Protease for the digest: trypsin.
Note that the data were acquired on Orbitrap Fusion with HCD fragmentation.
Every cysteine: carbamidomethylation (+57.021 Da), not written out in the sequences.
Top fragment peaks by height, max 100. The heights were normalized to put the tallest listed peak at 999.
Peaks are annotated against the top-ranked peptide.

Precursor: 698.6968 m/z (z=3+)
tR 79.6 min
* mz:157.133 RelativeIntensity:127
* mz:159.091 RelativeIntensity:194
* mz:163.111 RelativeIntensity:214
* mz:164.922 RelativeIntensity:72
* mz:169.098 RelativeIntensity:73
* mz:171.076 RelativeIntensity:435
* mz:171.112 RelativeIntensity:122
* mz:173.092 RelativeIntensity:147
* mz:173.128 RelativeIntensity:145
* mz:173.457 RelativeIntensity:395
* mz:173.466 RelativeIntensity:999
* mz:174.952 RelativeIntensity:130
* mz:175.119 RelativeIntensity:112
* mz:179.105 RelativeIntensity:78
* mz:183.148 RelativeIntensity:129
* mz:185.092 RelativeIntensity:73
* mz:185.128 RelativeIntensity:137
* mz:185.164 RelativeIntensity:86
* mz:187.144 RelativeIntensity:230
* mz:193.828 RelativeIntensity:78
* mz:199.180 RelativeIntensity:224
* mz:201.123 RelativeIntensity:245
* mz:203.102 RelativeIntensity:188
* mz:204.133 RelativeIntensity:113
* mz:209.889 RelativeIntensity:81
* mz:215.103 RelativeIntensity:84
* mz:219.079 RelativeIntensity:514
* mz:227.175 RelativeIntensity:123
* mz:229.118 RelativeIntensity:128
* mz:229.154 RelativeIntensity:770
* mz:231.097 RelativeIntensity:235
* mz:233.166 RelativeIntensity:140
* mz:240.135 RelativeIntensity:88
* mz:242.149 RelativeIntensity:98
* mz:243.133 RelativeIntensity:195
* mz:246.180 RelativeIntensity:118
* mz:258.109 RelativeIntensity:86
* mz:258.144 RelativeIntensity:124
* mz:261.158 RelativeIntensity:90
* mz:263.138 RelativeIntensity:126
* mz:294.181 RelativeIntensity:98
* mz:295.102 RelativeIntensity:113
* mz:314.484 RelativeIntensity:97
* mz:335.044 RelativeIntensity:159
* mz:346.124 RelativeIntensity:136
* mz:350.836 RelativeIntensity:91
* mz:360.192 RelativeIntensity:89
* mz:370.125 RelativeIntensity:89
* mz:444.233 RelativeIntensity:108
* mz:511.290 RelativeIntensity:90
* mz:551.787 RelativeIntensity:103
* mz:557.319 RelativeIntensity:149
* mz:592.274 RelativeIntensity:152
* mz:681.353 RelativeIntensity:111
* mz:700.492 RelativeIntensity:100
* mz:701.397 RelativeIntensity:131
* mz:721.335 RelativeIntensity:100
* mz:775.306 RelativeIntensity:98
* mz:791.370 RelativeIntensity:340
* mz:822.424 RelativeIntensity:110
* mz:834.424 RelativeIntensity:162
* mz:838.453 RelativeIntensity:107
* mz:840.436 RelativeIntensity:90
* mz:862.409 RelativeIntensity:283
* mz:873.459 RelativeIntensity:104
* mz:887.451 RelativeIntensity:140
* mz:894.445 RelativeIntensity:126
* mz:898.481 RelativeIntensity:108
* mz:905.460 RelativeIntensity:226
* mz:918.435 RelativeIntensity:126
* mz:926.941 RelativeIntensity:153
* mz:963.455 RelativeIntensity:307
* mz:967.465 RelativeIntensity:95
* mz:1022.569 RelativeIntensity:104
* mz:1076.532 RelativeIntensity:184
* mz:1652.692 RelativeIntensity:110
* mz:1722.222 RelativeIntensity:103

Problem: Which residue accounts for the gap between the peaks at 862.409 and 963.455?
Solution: The residue mass of threonine (T) is 101.048, which matches the gap of 101.046.

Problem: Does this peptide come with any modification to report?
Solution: No, none.

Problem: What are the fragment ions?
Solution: 592.274 (y5), 791.370 (y7), 862.409 (y8), 963.455 (y9), 1076.532 (y10), 231.097 (b2), 346.124 (b3), 721.335 (b6), 834.424 (b7), 905.460 (b8), 258.144 (y2-H2O), 887.451 (b8-H2O), 203.102 (a2)

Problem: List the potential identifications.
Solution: TEDVYLLAILTAAQANMEK (secure)